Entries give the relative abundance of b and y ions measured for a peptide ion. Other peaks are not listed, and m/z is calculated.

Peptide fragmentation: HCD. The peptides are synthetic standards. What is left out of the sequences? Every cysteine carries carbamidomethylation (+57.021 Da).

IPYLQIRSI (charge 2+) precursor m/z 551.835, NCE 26
211.1441|6 b2; 374.2074|6 b3
375.2350|3 y3; 442.7713|1 b7 2+
446.7662|3 y7 2+; 486.2873|2 b8 2+
487.2915|2 b4; 488.3191|5 y4
495.2926|100 y8 2+; 615.3501|2 b5
616.3777|12 y5; 729.4617|15 y6
892.5251|23 y7; 989.5778|17 y8

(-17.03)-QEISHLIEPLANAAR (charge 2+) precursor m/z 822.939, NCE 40
175.1190|27 y1; 241.0819|3 b2
246.1561|5 y2; 317.1932|5 y3
354.1660|6 b3; 431.2361|6 y4
441.1980|7 b4; 502.2732|7 y5
578.2569|70 b5; 602.8435|2 y11 2+
615.3573|3 y6; 646.3595|1 y12 2+
691.3409|25 b6; 712.4100|100 y7
804.4250|7 b7; 841.4526|47 y8
933.4677|7 b8; 954.5367|76 y9
1067.6207|50 y10; 1204.6797|7 y11
1291.7117|4 y12

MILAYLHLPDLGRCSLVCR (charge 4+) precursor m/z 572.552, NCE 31
175.1190|5 y1; 245.1318|27 b2
358.2159|3 b3; 444.8885|2 y11 3+
528.2695|19 y13 3+; 560.7893|57 y9 2+
565.9642|9 y14 3+; 618.3028|3 y10 2+
620.3187|16 y15 3+; 634.3341|2 y5
643.9977|30 y16 3+; 666.8292|100 y11 2+
681.6924|62 y17 3+; 719.3871|8 y18 3+
723.3712|49 y12 2+; 791.9007|67 y13 2+
794.3647|3 y6; 848.4427|20 y14 2+
929.9744|11 y15 2+; 965.4929|7 y16 2+

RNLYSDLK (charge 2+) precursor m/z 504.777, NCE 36
147.1128|31 y1; 260.1969|26 y2
271.1513|2 b2; 384.2354|8 b3
547.2987|5 b4; 634.3307|6 b5
749.3577|100 b6; 862.4418|4 b7

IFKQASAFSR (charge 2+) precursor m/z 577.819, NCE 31
175.1190|10 y1; 261.1598|12 b2
262.1510|2 y2; 383.6957|1 y7 2+
389.2547|6 b3; 409.2194|8 y3
447.7432|100 y8 2+; 480.2565|7 y4
517.3133|17 b4; 521.2775|35 y9 2+
567.2885|30 y5; 588.3504|4 b5
638.3256|62 y6; 675.3824|1 b6
766.3842|100 y7; 894.4792|41 y8
1041.5476|3 y9

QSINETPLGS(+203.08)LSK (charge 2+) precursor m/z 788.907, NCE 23
216.0979|30 b2; 234.1448|26 y2
329.1819|59 b3; 572.2675|29 b5
673.3151|20 b6; 904.4986|100 y7
1005.5463|24 y8; 1248.6318|59 y10

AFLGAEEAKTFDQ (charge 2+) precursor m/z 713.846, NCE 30
147.0764|100 y1; 219.1128|38 b2
262.1034|11 y2; 332.1969|4 b3
389.2183|4 b4; 409.1718|1 y3
460.2554|3 b5; 510.2195|2 y4
589.2980|1 b6; 604.7933|3 y11 2+
638.3144|10 y5; 709.3515|13 y6
718.3406|2 b7; 838.3941|13 y7
967.4367|11 y8; 1018.5204|1 b10
1038.4739|6 y9; 1095.4952|24 y10
1165.5887|1 b11; 1208.5793|5 y11

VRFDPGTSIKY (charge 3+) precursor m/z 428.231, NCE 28
182.0812|13 y1; 255.6497|2 y4 2+
256.1768|5 b2; 259.6397|12 b4 2+
306.1736|2 y5 2+; 308.1661|4 b5 2+
310.1761|15 y2; 336.6768|6 b6 2+
383.2107|2 y7 2+; 387.2007|4 b7 2+
403.2452|3 b3; 423.2602|6 y3
510.2922|13 y4; 518.2722|100 b4
551.3062|13 b10 2+; 611.3399|7 y5
615.3250|2 b5; 668.3614|4 y6
672.3464|17 b6; 773.3940|1 b7

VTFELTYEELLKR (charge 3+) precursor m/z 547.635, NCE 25
175.1190|2 y1; 201.1234|16 b2
475.7689|2 y7 2+; 477.2344|1 b4
526.2928|9 y8 2+; 529.3820|1 y4
582.8348|19 y9 2+; 647.3561|21 y10 2+
658.4246|2 y5; 720.8903|100 y11 2+
771.4141|44 y12 2+; 787.4672|3 y6
950.5306|4 y7; 1051.5782|4 y8
1164.6624|2 y9